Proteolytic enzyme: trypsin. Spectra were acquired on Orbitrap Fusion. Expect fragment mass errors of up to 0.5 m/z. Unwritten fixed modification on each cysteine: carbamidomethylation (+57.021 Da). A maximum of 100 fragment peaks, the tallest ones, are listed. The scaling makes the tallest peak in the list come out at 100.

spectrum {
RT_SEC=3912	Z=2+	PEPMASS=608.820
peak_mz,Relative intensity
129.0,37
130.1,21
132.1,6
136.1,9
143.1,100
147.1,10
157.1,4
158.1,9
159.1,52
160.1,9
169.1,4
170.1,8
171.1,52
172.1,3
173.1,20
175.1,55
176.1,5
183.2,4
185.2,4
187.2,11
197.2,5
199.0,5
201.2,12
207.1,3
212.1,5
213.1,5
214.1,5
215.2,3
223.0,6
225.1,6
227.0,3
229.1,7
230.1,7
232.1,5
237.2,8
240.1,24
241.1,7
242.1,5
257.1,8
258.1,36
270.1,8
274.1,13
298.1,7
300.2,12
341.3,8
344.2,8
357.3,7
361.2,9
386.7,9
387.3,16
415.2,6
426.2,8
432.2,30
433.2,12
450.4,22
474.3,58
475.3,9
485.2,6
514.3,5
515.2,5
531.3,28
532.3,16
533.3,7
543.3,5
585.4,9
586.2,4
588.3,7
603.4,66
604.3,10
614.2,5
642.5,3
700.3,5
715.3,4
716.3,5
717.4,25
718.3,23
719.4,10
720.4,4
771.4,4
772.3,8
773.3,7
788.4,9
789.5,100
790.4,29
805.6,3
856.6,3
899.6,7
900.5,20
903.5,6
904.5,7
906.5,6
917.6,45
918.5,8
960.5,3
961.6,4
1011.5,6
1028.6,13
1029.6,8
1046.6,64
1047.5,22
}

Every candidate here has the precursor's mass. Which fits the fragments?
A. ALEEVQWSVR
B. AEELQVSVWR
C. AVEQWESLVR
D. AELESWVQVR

Answer: C, AVEQWESLVR.

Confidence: 99%
Interpreted peaks: 175.1 (y1); 274.1 (y2); 387.3 (y3); 474.3 (y4); 603.4 (y5); 789.5 (y6); 917.6 (y7); 1046.6 (y8); 171.1 (b2); 300.2 (b3); 614.2 (b5); 157.1 (y1-H2O); 158.1 (y1-NH3); 585.4 (y5-H2O); 771.4 (y6-H2O); 899.6 (y7-H2O); 900.5 (y7-NH3); 450.4 (y7-H2O(2+)); 143.1 (a2); 715.3 (a6); 159.1 (Imm-W); 475.3 (y4 iso1); 586.2 (y5-H2O iso1); 604.3 (y5 iso1); 790.4 (y6 iso1); 918.5 (y7 iso1); 1047.5 (y8 iso1)